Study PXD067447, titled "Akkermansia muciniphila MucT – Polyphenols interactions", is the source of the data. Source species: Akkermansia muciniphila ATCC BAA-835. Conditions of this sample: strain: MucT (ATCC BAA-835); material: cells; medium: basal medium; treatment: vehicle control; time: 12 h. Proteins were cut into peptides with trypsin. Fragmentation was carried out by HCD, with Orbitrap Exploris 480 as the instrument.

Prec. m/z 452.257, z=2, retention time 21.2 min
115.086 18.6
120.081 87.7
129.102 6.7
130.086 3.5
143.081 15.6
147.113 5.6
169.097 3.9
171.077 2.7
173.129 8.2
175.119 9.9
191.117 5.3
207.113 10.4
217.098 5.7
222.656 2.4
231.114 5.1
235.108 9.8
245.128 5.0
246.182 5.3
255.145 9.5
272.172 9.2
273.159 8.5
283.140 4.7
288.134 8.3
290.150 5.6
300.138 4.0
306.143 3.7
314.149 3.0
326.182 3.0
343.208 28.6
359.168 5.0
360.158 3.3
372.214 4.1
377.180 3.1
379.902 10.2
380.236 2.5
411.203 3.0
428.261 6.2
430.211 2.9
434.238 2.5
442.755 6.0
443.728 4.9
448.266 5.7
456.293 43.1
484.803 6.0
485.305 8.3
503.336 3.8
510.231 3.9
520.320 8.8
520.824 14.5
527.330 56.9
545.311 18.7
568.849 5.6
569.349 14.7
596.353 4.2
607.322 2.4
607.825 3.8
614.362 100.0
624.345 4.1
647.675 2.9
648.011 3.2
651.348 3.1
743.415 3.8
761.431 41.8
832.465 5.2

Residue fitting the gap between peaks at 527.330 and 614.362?
The gap comes to 87.032. The residue that fits is serine (S), residue mass 87.032.

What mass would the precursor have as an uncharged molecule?
902.499 Da, i.e. (m/z − 1.00728) × 2.

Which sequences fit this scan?
#1 AAFSAIAPR [0.99]

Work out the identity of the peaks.
* 115.086 = a2
* 120.081 = immonium F
* 143.081 = b2
* 169.097 = int. AP
* 175.119 = y1
* 207.113 = int. FS-CO
* 217.098 = int. FS-H2O
* 235.108 = int. FS
* 255.145 = y2-NH3
* 272.172 = y2
* 288.134 = int. AFS-H2O
* 290.150 = b3
* 306.143 = int. AFS
* 326.182 = y3-NH3
* 343.208 = y3
* 359.168 = b4-H2O
* 372.214 = y7-H2O++
* 377.180 = b4
* 430.211 = b5-H2O
* 456.293 = y4
* 527.330 = y5
* 596.353 = y6-H2O
* 614.362 = y6
* 743.415 = y7-H2O
* 761.431 = y7
* 832.465 = y8

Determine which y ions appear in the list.
y1, y2, y3, y4, y5, y6, y7 and y8.